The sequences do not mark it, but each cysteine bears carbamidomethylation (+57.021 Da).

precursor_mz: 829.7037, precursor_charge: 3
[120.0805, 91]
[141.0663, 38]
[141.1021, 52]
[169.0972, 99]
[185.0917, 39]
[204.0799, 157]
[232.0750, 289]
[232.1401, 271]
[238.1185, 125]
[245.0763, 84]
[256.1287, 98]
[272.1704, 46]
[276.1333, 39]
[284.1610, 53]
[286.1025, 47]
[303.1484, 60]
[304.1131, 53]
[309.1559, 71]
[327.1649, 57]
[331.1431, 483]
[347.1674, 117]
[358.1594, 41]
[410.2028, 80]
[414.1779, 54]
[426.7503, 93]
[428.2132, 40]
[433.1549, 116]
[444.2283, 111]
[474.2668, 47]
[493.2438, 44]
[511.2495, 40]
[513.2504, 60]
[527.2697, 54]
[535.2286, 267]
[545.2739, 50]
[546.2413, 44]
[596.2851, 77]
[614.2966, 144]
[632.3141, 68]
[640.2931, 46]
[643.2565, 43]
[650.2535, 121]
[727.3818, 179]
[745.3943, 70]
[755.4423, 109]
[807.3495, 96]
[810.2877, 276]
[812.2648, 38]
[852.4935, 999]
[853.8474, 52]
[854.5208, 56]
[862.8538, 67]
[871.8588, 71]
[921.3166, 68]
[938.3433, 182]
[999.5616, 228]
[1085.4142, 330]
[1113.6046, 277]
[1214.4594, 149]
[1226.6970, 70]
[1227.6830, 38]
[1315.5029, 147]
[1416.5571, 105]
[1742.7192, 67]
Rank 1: CAVITSIPASATTEFQCN(+0.98)GMDGR, very high, 99%
PTMs: deamidation on N18
Monoisotopic mass: 2486.0876 Da
Explained intensity: 59%
Organism: Dicentrarchus labrax
Observed mass: 2486.089 Da
Order not fixed by the main ion series: C1-A2, P8-A11, G19-M20, G22-R23
Fragment matches: 120.0805 = imm(F); 141.1021 = internal PA-CO; 169.0972 = internal PA; 204.0799 = a2+; 232.0750 = b2+; 232.1401 = y2+; 238.1185 = internal PAS-H2O; 256.1287 = internal PAS; 276.1333 = internal FQ; 303.1484 = a3+; 327.1649 = internal PASA; 331.1431 = b3+; 347.1674 = y3+; 428.2132 = internal PASAT; 444.2283 = b4+; 527.2697 = b5-H2O+; 535.2286 = y5+; 545.2739 = b5+; 614.2966 = b6-H2O+; 632.3141 = b6+; 650.2535 = y6+; 727.3818 = b7-H2O+; 745.3943 = b7+; 810.2877 = y7+; 862.8538 = y16-H2O++; 871.8588 = y16++; 921.3166 = y8-NH3+; 938.3433 = y8+; 1085.4142 = y9+; 1214.4594 = y10+; 1315.5029 = y11+; 1416.5571 = y12+; 1742.7192 = y16+

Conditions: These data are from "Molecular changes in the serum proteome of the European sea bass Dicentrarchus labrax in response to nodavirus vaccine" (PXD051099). Origin (species): Dicentrarchus labrax. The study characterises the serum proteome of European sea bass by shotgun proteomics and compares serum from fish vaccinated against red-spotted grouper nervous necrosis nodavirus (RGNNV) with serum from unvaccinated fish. Conditions of this sample: material: blood serum. Protein cleavage by trypsin. Data acquired on Orbitrap Exploris 480.